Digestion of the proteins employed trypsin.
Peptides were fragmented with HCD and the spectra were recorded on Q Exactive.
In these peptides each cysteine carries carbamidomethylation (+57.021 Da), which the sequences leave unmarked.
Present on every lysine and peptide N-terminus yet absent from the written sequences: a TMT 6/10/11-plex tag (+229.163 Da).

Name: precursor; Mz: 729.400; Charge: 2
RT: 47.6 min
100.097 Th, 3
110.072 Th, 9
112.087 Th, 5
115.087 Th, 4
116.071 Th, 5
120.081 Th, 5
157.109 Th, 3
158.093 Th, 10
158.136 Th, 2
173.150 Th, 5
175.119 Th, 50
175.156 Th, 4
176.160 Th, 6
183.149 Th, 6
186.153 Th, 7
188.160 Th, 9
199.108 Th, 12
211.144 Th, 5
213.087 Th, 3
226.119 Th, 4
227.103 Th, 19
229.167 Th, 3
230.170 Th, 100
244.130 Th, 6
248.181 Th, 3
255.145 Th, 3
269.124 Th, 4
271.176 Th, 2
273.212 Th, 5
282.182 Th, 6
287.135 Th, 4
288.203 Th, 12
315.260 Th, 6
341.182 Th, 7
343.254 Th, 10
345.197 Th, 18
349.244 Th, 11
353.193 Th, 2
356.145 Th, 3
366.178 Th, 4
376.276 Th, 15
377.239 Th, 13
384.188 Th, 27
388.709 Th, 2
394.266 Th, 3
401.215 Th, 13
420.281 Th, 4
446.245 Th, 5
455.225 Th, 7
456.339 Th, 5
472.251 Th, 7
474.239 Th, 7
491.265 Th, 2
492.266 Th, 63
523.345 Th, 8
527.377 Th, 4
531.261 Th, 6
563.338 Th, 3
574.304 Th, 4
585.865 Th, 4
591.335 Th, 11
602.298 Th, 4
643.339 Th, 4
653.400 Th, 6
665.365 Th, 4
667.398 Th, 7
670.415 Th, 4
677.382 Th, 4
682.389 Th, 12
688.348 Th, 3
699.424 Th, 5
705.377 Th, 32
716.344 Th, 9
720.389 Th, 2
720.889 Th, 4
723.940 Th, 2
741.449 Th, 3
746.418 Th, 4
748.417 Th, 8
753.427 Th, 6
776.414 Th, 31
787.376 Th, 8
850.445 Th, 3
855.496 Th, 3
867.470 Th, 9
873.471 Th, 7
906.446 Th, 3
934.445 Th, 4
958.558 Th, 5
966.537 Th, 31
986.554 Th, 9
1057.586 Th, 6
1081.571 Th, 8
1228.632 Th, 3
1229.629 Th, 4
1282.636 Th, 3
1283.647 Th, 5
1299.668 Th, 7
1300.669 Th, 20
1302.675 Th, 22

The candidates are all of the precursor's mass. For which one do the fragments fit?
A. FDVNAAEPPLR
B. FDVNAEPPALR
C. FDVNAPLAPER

Answer: C, FDVNAPLAPER. Matched fragment ions of the b and y series: 12 for A, 12 for B and 16 for C.

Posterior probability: 99%
What each peak is: immonium R-NH3 (112.09) | immonium F (120.08) | y1-H2O (157.11) | y1-NH3 (158.09) | y1 (175.12) | int(PL-CO) (183.15) | int(PE-CO) (199.11) | int(PL) (211.14) | int(PE) (227.10) | whole tag (230.17) | int(APL) (282.18) | y2-NH3 (287.14) | a1 (349.24) | b1 (377.24) | y3-NH3 (384.19) | y3 (401.22) | y4-NH3 (455.23) | y4 (472.25) | b2 (492.27) | a3 (563.34) | b3 (591.34) | y6-NH3 (665.37) | a4 (677.38) | y6 (682.39) | b4-NH3 (688.35) | b4 (705.38) | precursor-NH3^2 (720.89) | a5 (748.42) | y7 (753.43) | b5 (776.41) | y8-NH3 (850.45) | y8 (867.47) | b6 (873.47) | a7 (958.56) | y9 (966.54) | b7 (986.55) | b8 (1057.59) | y10 (1081.57)